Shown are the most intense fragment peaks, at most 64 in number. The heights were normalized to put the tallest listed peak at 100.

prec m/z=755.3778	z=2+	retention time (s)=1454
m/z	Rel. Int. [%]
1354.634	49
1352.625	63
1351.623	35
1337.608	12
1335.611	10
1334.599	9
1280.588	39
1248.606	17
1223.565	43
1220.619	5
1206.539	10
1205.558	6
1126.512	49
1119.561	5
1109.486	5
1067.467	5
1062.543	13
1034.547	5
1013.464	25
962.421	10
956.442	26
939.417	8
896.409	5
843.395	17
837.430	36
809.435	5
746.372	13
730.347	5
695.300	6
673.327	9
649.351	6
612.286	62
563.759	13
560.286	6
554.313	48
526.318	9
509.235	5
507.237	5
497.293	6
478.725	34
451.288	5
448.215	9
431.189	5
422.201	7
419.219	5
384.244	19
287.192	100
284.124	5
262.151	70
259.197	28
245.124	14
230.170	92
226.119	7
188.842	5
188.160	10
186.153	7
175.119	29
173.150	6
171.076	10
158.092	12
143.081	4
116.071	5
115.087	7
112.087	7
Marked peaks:
  175.119 y1 +R
  262.151 y2 +S
  448.215 y4 +GE
  673.327 y6 +PQ
  730.347 y7 +G
  843.395 y8 +P(ox)
  422.201 y8^2
  956.442 y9 +P(ox)
  478.725 y9^2
  1013.464 y10 +G
  507.237 y10^2
  1126.512 y11 +P(ox)
  563.759 y11^2
  1223.565 y12 +P
  612.286 y12^2
  287.192 b1 +(tmt)-G
  384.244 b2 +P
  497.293 b3 +P(ox)
  554.313 b4 +G
  837.430 b7 +P(ox)P(ox)G
  1062.543 b9 +PQ
  1119.561 b10 +G
  1248.606 b11 +E
  158.092 y1-17
  245.124 y2-17
  431.189 y4-17
  939.417 y9-17
  1109.486 y11-17
  1205.558 y12-18
  1206.539 y12-17
  649.351 b5-18
  259.197 a1
  526.318 a4
  809.435 a7
  1034.547 a9
  746.372 prec-18^2
  143.081 internal P(ox)G-28
  171.076 internal P(ox)G
  226.119 internal PQ
  284.124 internal P(ox)GP(ox)
  509.235 internal P(ox)P(ox)GPQ
  112.087 R-17 immonium
  230.170 cleaved tag
Proposed sequence: (tmt)-GPP(ox)GP(ox)P(ox)GPQGESR [good]
PTMs: a TMT 6/10/11-plex tag on the N-terminus, oxidation on P3, oxidation on P5 and oxidation on P6
Monoisotopic mass: 1508.7422 Da
Backbone bonds with an ion: 11 of 12
From protein: Collagen alpha-1(XII) chain (Col12a1, Q60847)
Residues: 3000-3012
Organism: Mus musculus
Neutral mass: 1508.741 Da
Stretches of unproven order: P8-Q9

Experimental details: Organism: Mus musculus. Sample conditions: material: primary lung fibroblasts; tmt channels: control, hypoosmotic, hyperosmotic, low temperature, high temperature (duplicates) mixed in one run. Proteolysis: trypsin. The measurements used Q Exactive as the mass spectrometer and HCD for fragmentation.